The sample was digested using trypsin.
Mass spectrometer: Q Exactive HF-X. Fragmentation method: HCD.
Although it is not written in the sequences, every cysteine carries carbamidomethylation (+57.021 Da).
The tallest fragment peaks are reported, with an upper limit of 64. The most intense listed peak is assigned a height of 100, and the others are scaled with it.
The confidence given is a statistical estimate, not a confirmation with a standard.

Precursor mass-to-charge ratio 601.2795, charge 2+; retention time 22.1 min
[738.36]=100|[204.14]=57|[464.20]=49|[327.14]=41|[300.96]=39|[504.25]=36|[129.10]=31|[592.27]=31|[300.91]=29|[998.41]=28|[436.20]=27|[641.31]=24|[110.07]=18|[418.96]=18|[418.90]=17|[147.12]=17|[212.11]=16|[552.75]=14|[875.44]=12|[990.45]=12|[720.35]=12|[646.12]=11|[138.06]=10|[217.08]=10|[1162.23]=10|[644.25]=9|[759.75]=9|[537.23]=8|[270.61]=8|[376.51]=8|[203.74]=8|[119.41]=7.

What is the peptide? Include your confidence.
#1 PNDHPHGGGEGK (prob. 99%)

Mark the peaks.
147.12 y1; 204.14 y2; 504.25 y6; 641.31 y7; 738.36 y8; 990.45 y10; 552.75 y11(2+); 212.11 b2; 327.14 b3; 464.20 b4; 998.41 b10; 129.10 y1-H2O; 720.35 y8-H2O; 436.20 a4; 592.27 precursor-H2O(2+); 110.07 immonium H

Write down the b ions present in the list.
b2, b3, b4 and b10.

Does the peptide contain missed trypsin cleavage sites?
Missed sites: 0.